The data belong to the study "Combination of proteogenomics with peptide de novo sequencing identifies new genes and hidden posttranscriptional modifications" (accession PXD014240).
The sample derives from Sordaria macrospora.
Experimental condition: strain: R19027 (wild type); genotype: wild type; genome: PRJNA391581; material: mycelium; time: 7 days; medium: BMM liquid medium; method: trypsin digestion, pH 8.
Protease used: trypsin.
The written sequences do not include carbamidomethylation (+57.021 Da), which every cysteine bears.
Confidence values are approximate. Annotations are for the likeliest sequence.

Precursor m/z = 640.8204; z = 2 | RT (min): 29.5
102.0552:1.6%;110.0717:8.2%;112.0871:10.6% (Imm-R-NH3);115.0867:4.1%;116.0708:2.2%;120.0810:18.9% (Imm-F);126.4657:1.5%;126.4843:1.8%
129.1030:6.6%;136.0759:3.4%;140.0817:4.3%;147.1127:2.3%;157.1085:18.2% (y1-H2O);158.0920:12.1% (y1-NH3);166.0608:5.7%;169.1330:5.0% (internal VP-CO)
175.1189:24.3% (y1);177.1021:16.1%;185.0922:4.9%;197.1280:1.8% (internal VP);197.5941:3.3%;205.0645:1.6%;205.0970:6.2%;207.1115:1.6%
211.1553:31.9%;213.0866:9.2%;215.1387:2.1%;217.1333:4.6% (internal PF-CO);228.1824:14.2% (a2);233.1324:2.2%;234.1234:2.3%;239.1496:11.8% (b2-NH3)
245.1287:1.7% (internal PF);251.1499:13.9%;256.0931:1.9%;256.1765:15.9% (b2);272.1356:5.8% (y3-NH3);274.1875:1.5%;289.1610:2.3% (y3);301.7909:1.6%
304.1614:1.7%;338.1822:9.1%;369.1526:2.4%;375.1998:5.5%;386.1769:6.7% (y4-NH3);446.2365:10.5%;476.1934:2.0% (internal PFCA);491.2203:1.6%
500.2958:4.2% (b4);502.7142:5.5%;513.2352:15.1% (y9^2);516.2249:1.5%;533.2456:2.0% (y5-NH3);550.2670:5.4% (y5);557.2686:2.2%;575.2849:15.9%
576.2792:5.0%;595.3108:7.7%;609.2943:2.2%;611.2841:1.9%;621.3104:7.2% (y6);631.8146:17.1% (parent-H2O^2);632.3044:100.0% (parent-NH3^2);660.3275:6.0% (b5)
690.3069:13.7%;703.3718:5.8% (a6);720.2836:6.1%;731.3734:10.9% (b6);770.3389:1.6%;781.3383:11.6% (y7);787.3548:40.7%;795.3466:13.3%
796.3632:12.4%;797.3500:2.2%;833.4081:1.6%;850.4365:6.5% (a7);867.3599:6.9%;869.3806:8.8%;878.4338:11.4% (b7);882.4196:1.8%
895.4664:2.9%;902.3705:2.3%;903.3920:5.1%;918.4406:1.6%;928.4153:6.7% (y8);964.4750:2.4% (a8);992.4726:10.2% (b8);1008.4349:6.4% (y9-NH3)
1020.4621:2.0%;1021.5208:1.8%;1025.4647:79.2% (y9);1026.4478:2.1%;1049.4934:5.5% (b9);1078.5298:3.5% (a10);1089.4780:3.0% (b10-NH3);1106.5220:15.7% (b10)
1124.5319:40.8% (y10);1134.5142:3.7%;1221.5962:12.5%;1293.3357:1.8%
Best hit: RVPFCAFNGGR, firm, 99%
Calculated monoisotopic mass: 1279.6244 Da
Mass error: +1.4 ppm
Explained intensity: 60%
Cleavages seen: 10 of 10
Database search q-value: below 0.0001
From protein: IMP-specific 5'-nucleotidase 1 (SMACR_05391, A0A8S8ZNF0)
Location: 338-348
Species: Sordaria macrospora
Likely also present: IHSPDFDGM(ox)DPDEAAER/3 at m/z 639.94, with b2 251.1499, y2 304.1614, b3 338.1822, y3 375.1998, y4 446.2365, y6 690.3069, y7 787.3548, b8 869.3806